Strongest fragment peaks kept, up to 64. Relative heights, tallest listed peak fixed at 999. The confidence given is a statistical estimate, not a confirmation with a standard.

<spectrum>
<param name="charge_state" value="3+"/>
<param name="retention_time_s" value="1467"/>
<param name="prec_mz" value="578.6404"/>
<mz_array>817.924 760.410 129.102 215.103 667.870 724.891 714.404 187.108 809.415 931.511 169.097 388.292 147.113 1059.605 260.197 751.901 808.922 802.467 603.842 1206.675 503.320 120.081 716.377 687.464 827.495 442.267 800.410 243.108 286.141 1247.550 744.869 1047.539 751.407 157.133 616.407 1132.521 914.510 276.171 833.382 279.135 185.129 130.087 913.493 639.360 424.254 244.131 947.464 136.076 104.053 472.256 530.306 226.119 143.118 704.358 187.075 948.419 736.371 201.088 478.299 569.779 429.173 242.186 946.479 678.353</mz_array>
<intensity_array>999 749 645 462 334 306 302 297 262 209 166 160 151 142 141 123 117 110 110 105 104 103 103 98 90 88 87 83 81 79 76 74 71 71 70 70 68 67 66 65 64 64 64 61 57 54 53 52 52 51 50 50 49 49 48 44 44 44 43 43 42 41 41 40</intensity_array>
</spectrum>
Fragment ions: 817.924 is y15 2+, 760.410 is y14 2+, 129.102 is y1-H2O, 215.103 is b2, 667.870 is y12 2+, 724.891 is y13 2+, 187.108 is a2, 809.415 is y15-NH3 2+, 931.511 is y8, 388.292 is y3, 147.113 is y1, 1059.605 is y9, 260.197 is y2, 751.901 is y14-NH3 2+, 808.922 is y15-H2O 2+, 802.467 is y7, 603.842 is y10 2+, 1206.675 is y10, 503.320 is y4, 120.081 is F immonium, 716.377 is y13-NH3 2+, 243.108 is int ANG, 286.141 is b3, 751.407 is y14-H2O 2+, 157.133 is int AL-CO, 616.407 is y5, 276.171 is int FK, 185.129 is int AL, 130.087 is y1-NH3, 913.493 is y8-H2O, 639.360 is y11 2+, 244.131 is int DK, 530.306 is y9 2+, 242.186 is y2-H2O
Sequences that fit:
#1 VDANGAFKEDALDKLK	high, 99%
Molecular formula: C76H124N20O26
Calculated mass: 1732.8996 Da
Precursor mass error: -0.1 ppm
Share of listed intensity explained: 75%
Backbone bonds with an ion: 14 of 15
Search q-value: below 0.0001
Protein's organism: Cellulophaga lytica
Observed mass: 1732.899 Da

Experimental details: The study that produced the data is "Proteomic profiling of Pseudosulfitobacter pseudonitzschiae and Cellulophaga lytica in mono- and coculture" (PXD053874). The study covers Cellulophaga lytica and Pseudosulfitobacter pseudonitzschiae. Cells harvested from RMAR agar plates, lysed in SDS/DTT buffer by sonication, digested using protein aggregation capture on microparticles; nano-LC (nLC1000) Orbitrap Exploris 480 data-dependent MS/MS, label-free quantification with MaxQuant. Experimental condition: material: cells from agar colonies; medium: RMAR agar (1.2% agar). Protease: trypsin. Instrument: Orbitrap Exploris 480; fragmentation: HCD.